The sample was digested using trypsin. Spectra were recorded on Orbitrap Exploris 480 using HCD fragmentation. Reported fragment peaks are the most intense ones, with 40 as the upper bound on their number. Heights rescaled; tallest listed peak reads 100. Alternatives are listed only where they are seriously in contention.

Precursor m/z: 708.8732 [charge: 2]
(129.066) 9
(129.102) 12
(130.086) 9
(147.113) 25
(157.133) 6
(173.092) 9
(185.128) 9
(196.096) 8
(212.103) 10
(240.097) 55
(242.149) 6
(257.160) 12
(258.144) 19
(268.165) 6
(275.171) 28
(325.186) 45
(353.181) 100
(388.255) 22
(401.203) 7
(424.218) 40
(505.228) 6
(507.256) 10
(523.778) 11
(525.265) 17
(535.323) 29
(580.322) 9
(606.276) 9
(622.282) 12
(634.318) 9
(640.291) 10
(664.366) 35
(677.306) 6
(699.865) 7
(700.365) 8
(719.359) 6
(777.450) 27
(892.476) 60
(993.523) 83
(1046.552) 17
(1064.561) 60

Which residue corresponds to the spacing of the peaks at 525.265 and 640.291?
Difference 115.026, in line with aspartate (D) (residue mass 115.027).

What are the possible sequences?
[Gln->pyro-Glu]-QQIATDIEFIQK
Certainty: 0.99
Lower-ranked matches: none close

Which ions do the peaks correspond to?
y1-H2O+ at 129.102 | y1-NH3+ at 130.086 | y1+ at 147.113 | internal IA-CO at 157.133 | internal AT at 173.092 | internal IA at 185.128 | a2+ at 212.103 | b2+ at 240.097 | internal QI at 242.149 | y2-H2O+ at 257.160 | y2-NH3+ at 258.144 | y2+ at 275.171 | a3+ at 325.186 | b3+ at 353.181 | y3+ at 388.255 | internal IATD at 401.203 | b4+ at 424.218 | internal DIEF at 505.228 | b5-H2O+ at 507.256 | y9-H2O++ at 523.778 | b5+ at 525.265 | y4+ at 535.323 | y10-H2O++ at 580.322 | b6-H2O+ at 622.282 | b6+ at 640.291 | y5+ at 664.366 | parent-H2O++ at 699.865 | parent-H2O++ iso1 at 700.365 | y6+ at 777.450 | y7+ at 892.476 | y8+ at 993.523 | y9-H2O+ at 1046.552 | y9+ at 1064.561

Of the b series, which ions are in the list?
b2, b3, b4, b5 and b6.

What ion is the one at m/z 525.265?
m/z 525.265 represents b5+, namely the first 5 residues (QQIAT), charge 1+.

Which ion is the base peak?
The ion observed at m/z 353.181 is b3+. It represents the first 3 residues (QQI), charge 1+.